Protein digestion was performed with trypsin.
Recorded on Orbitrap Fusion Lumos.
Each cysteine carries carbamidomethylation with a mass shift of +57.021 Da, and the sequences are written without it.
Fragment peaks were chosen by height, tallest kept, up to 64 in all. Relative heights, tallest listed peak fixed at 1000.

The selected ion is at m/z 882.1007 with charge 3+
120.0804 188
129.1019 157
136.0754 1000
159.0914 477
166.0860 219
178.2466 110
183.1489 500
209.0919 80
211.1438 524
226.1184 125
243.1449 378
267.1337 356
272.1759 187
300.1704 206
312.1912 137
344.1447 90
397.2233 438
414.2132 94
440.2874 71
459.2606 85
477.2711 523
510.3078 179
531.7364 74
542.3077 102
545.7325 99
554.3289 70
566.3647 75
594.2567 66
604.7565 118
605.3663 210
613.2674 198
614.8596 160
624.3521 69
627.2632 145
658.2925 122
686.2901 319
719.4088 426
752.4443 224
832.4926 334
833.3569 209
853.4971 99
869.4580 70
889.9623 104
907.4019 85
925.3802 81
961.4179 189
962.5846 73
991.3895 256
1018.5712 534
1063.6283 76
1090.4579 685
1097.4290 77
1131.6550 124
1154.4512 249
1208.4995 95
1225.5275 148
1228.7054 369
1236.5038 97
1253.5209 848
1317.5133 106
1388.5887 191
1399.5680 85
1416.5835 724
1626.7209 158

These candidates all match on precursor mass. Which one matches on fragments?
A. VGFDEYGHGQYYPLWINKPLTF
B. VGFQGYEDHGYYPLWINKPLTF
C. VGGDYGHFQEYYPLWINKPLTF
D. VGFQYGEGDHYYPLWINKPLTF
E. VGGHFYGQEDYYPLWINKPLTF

C.

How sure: almost certain
Fragment assignments: 120.0804: immonium F, 129.1019: a2, 136.0754: immonium Y, 159.0914: immonium W, 166.0860: y1, 183.1489: internal-PL-CO, 211.1438: internal-PL, 243.1449: internal-NK, 267.1337: y2, 272.1759: internal-LW-CO, 300.1704: internal-LW, 312.1912: internal-PLT, 397.2233: internal-PLW, 414.2132: internal-WIN, 440.2874: internal-KPLT, 459.2606: y4-H2O, 477.2711: y4, 510.3078: internal-PLWI, 542.3077: internal-WINK, 545.7325: b10^2+, 605.3663: y5, 614.8596: y10^2+, 624.3521: internal-PLWIN, 627.2632: b11^2+, 658.2925: a7, 686.2901: b7, 719.4088: y6, 752.4443: internal-PLWINK, 832.4926: y7, 833.3569: b8, 961.4179: b9, 1018.5712: y8, 1090.4579: b10, 1131.6550: y9, 1225.5275: a11, 1228.7054: y10, 1236.5038: b11-NH3, 1253.5209: b11, 1388.5887: a12, 1399.5680: b12-NH3, 1416.5835: b12, 1626.7209: b14